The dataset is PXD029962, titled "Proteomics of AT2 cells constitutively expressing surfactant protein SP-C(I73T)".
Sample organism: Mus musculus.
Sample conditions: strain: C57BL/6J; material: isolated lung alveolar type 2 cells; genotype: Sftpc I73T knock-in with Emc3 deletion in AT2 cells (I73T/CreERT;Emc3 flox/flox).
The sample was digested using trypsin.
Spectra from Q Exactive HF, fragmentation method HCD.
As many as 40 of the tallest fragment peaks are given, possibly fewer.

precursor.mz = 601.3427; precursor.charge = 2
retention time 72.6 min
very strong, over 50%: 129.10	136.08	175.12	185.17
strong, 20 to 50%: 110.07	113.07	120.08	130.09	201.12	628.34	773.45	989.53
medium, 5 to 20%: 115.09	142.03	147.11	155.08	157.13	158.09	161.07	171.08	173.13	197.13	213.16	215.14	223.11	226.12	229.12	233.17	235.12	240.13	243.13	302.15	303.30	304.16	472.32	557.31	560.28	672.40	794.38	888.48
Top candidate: LVTDTAEILAR
How sure: confident, 99%
Formula: C52H92N14O18 | Monoisotopic mass: 1200.6714 Da | Error: -0.5 ppm | Intensity explained: 30% | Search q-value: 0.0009 | Order taken from the database: L1-V2, A6-E7, I8-A10
Annotated peaks:
ion	m/z
y1-NH3	158.09
y1	175.12
a2	185.17
b2	213.16
y4	472.32
y6	672.40
y7	773.45
y8	888.48
y9	989.53